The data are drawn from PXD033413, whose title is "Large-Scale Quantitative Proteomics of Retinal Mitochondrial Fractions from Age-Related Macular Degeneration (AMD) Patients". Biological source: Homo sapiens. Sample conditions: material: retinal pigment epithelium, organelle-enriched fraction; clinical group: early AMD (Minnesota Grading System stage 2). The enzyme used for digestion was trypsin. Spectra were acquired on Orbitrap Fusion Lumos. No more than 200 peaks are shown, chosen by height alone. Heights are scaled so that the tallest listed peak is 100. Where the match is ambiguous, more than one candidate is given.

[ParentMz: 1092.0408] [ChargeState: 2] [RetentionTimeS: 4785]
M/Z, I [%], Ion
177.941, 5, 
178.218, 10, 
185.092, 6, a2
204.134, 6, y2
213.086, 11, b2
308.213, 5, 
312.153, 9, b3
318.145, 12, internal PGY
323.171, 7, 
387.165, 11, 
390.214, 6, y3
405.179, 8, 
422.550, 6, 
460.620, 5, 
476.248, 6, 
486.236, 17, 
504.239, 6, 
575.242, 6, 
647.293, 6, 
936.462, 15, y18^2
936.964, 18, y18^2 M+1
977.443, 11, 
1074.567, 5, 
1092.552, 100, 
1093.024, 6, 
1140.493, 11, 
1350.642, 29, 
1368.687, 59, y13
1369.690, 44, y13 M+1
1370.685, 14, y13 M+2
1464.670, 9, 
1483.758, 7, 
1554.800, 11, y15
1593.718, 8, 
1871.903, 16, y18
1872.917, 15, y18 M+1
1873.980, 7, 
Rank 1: DPVPGYSVPAAEHSTITAWGK (high, 90%)
Modified residues: none | Chemical formula: C99H147N25O31 | Calculated mass: 2182.0695 Da | Precursor error: -1.1 ppm | Bonds covered: 6 of 20 | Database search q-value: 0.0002 | Taxon: Homo sapiens | Order taken from the database: D1-P2, P4-Y6, S7-V8, P9-A18, G20-K21